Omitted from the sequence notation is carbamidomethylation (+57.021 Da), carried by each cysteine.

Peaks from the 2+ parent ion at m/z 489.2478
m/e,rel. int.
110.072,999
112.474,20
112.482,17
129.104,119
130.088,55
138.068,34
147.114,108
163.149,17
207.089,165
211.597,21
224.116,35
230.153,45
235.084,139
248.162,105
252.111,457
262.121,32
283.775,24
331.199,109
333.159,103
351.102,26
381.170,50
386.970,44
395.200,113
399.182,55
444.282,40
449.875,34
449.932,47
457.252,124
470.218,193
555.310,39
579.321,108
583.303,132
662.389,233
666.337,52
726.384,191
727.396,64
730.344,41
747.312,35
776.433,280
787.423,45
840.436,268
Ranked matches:
1. HNFAIM[Oxidation]TK, 99%
Modified residues: oxidation on M6; Elemental formula: C43H68N12O12S; Error: +1.0 ppm; Source protein: Calcium-binding protein 39-like (CAB39L, Q9H9S4); Protein positions: 240-247; Precursor neutral mass: 976.481 Da; Order taken from the database: none
Identified fragments: 110.072 = H immonium | 129.104 = y1-H2O | 130.088 = y1-NH3 | 147.114 = y1 | 224.116 = a2 | 230.153 = y2-H2O | 235.084 = b2-NH3 | 248.162 = y2 | 252.111 = b2 | 262.121 = int. NF | 331.199 = y3-CH4SO | 333.159 = int. NFA | 381.170 = b3-H2O | 395.200 = y3 | 399.182 = b3 | 444.282 = y4-CH4SO | 457.252 = prec-CH4SO++ | 470.218 = b4 | 555.310 = a5 | 579.321 = y5 | 583.303 = b5 | 662.389 = y6-CH4SO | 666.337 = b6-CH4SO | 726.384 = y6 | 730.344 = b6 | 776.433 = y7-CH4SO | 840.436 = y7

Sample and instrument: The material is from Homo sapiens. Protease: trypsin. These are HCD spectra.